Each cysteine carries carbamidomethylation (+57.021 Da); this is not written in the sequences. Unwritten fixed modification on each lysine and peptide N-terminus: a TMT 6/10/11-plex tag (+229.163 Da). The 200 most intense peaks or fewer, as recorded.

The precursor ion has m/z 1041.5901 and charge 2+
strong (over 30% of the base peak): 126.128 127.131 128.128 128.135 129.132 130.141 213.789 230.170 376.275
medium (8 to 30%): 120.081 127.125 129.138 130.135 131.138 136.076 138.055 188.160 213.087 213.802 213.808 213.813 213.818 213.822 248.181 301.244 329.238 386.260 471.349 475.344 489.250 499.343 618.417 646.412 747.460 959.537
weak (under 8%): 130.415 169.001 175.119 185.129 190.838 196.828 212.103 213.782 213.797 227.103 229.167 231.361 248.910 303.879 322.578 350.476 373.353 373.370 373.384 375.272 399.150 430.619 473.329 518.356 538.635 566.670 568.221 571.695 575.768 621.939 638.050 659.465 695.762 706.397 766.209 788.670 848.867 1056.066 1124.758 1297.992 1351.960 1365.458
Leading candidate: VGLFTPDMAFDAIVK [firm, 99%]
Theoretical neutral mass: 2081.1637 Da
Share of listed intensity explained: 62%
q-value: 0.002
Measured neutral mass: 2081.166 Da
Order not shown by the fragments: P6-D7, M8-D11, A12-I13
Peak identities: y(1)+ at 376.275, y(2)+ at 475.344, y(4)+ at 659.465, b(1)+ at 329.238, b(2)+ at 386.260, b(3)+ at 499.343, b(4)+ at 646.412, b(5)+ at 747.460, b(7)+ at 959.537, a(1)+ at 301.244, a(3)+ at 471.349, a(4)+ at 618.417, imm(F) at 120.081, intact tag at 230.170, tag reporter at 126.128, tag reporter at 127.125, tag reporter at 127.131, tag reporter at 128.128, tag reporter at 128.135, tag reporter at 129.132, tag reporter at 129.138, tag reporter at 130.135, tag reporter at 130.141, tag reporter at 131.138

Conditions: Digestion: trypsin. Measured on Q Exactive HF. Fragment peaks have been charge-reduced to 1+ wherever their charge could be determined.